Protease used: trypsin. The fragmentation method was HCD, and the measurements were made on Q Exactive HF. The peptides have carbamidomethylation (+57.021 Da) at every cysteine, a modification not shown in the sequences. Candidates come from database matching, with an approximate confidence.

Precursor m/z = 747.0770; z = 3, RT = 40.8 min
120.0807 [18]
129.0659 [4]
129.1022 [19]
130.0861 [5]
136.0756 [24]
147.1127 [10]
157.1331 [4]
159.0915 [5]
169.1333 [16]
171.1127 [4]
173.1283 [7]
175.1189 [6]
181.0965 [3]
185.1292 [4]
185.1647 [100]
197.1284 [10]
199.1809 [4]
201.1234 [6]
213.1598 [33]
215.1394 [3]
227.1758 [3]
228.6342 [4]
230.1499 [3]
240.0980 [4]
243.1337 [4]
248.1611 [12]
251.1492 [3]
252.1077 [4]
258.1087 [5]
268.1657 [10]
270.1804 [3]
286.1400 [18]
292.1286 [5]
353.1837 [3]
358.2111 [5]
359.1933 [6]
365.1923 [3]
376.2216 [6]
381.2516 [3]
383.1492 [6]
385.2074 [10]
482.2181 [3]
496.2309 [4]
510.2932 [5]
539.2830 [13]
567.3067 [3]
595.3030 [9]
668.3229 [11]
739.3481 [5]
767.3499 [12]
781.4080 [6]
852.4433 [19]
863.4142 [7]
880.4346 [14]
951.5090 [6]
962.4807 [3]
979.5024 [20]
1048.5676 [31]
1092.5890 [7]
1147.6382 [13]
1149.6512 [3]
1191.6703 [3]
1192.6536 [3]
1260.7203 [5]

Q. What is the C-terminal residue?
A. That is lysine (K).

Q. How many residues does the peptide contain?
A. 20 residues.

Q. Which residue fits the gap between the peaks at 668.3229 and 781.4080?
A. Taking the difference yields 113.0851, in agreement with leucine or isoleucine (L/I), residue mass 113.0841.

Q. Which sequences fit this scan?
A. VLGDLVMNHIVPVAIEYQTK
Match confidence: 99%
Lower-ranked matches: none

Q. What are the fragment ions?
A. {"147.1127": "y1", "248.1611": "y2", "376.2216": "y3", "539.2830": "y4", "668.3229": "y5", "781.4080": "y6", "852.4433": "y7", "951.5090": "y8", "1048.5676": "y9", "1147.6382": "y10", "1260.7203": "y11", "213.1598": "b2", "270.1804": "b3", "385.2074": "b4", "979.5024": "b9", "1092.5890": "b10", "1191.6703": "b11", "129.1022": "y1-H2O", "130.0861": "y1-NH3", "230.1499": "y2-H2O", "358.2111": "y3-H2O", "359.1933": "y3-NH3", "962.4807": "b9-NH3", "185.1647": "a2", "157.1331": "int(AI-CO)", "169.1333": "int(VP-CO)", "171.1127": "int(LG)", "185.1292": "int(AI)", "197.1284": "int(VP)", "215.1394": "int(IE-CO)", "243.1337": "int(IE)", "251.1492": "int(HI)", "252.1077": "int(NH)", "268.1657": "int(PVA)", "286.1400": "int(LGD)", "292.1286": "int(YQ)", "365.1923": "int(NHI)", "381.2516": "int(PVAI)", "383.1492": "int(MNH)", "482.2181": "int(VMNH)", "496.2309": "int(MNHI)", "510.2932": "int(PVAIE)", "136.0756": "immonium Y"}

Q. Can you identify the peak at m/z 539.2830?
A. That peak, m/z 539.2830, is y4: the last 4 residues (YQTK), charge 1+.

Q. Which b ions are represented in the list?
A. b2, b3, b4, b9, b10 and b11.